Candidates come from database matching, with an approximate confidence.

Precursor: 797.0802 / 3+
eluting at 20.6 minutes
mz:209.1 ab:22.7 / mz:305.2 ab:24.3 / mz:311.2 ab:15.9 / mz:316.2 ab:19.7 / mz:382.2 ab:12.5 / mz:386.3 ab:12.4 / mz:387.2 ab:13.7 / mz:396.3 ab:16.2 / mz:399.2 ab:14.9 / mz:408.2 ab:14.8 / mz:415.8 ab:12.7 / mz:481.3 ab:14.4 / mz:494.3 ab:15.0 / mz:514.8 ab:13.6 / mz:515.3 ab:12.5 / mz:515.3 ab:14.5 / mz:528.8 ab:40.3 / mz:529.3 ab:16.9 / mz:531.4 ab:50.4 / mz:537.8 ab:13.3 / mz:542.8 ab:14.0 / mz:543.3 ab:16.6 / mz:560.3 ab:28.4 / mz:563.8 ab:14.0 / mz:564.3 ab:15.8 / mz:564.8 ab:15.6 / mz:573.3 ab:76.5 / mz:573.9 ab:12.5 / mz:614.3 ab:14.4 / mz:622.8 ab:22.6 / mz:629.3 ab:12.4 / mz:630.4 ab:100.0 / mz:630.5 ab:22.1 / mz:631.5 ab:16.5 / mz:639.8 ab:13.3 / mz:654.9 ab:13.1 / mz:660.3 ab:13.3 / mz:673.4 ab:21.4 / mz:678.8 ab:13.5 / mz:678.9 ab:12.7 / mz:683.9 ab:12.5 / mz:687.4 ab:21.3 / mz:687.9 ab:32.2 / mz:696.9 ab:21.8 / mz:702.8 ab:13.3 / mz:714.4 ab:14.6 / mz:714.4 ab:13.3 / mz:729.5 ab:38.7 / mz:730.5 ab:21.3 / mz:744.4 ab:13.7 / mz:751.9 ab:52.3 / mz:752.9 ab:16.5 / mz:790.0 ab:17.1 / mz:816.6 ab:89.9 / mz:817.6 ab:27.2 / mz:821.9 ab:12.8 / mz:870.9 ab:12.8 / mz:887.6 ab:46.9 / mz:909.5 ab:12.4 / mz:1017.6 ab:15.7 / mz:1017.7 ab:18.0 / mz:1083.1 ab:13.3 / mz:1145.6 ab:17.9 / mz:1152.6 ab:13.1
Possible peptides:
* VESTYGHNVSAVEEASVVLLGTK (confidence 0.99)
Precursor mass error: +0.6 ppm; Matched intensity: 48%; Cleavages seen: 10 of 22; Protein match: Pyrroline-5-carboxylate reductase (PRO3, P32263); Residues whose order the peaks leave open: V1-S3, T4-V9, A11-E13, G21-K23
Assignments:
305.2,y3
531.4,y5
630.4,y6
729.5,y7
816.6,y8
887.6,y9
316.2,b3
494.3,b9++
537.8,b10++
687.4,b13++
399.2,b4-H2O
821.9,b16-H2O++
564.3,b11-H2O++ or y11-H2O++
573.3,b11++ or y11++
622.8,b12++ or y12++
751.9,b14++ or y15++
1145.6,b11 or y22++
730.5,y7 isotope
817.6,y8 isotope

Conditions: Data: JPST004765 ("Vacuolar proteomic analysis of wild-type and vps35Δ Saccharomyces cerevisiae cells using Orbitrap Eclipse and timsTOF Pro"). Sample source (organism): Saccharomyces cerevisiae. The sample: strain: BY4741; material: isolated vacuoles; genotype: vps35 deletion; time: stationary phase. enzyme=trypsin. Fragments were measured at unit resolution, so match them within 0.5 m/z.